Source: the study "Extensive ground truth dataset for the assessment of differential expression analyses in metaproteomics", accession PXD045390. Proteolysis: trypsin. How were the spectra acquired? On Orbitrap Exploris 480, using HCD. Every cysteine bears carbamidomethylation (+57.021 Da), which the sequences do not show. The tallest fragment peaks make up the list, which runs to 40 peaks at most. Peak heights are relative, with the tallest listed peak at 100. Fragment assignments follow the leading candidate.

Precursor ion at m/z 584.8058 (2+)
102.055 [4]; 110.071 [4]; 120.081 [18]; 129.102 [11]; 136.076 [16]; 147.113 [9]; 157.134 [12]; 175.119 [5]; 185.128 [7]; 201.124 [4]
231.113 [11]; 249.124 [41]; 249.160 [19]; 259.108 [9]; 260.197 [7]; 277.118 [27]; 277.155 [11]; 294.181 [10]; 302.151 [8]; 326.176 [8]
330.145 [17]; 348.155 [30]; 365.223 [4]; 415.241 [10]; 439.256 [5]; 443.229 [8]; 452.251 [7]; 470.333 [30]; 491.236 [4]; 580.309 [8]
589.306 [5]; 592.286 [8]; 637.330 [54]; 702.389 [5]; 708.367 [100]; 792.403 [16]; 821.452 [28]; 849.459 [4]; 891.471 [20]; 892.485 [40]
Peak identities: y(1) +K (147.113); y(2) +F (294.181); y(3) +A (365.223); y(4) +S (452.251); y(6) +GA (580.309); y(7) +G (637.330); y(8) +A (708.367); y(9) +I (821.452); y(10) +A (892.485); b(2) +EF (277.118); b(3) +A (348.155); y(1)-H2O (129.102); y(2)-NH3 (277.155); b(2)-H2O (259.108); b(3)-H2O (330.145); b(4)-H2O (443.229); a(1) (102.055); a(2) (249.124); int. AI-CO (157.134); int. AI (185.128); F immonium (120.081)
Peptide: EFAIAGGASAFK
Est. probability: 99%
Modifications: none
Monoisotopic mass: 1167.5924 Da
Mass error: +4.0 ppm
Explained intensity: 71%
Bonds covered: 9 of 11
Source protein: Cbb3-type cytochrome c oxidase subunit FixPc (fixPc, P72287)
Taxon: Rhizobium leguminosarum
Stretches of unproven order: E1-F2, G7-A8
Probable second peptide in the scan: YIVSLTGVCR [z=2] - y(1) (175.119); y(4) (491.236); y(5) (592.286); y(7) (792.403); y(8) (891.471)